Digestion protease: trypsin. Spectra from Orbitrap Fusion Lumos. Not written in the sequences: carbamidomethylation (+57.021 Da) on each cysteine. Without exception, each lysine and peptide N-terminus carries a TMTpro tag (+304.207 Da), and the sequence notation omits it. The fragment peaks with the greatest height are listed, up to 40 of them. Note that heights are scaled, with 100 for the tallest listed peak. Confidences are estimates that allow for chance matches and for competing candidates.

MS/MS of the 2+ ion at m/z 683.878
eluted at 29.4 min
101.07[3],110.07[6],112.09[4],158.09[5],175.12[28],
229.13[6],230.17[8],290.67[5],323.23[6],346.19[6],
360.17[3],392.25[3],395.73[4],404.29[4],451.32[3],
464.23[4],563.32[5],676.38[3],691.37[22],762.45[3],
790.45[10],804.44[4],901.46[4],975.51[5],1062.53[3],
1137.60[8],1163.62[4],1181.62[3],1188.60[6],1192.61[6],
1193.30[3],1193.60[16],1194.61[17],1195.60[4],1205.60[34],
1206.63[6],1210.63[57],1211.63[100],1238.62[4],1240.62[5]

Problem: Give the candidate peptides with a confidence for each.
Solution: SGNQVLSMAR - confident, 99%

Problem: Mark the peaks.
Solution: 101.07 imm. Q | 112.09 imm. R-NH3 | 158.09 y(1)-NH3 | 175.12 y(1) | 229.13 y(2)-NH3 | 360.17 y(3)-NH3 | 392.25 b(1) | 464.23 y(4) | 563.32 b(3) | 676.38 y(6) | 691.37 b(4) | 762.45 a(5) | 790.45 b(5) | 804.44 y(7) | 901.46 y(8)-NH3 | 975.51 y(9)

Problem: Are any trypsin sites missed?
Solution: None present.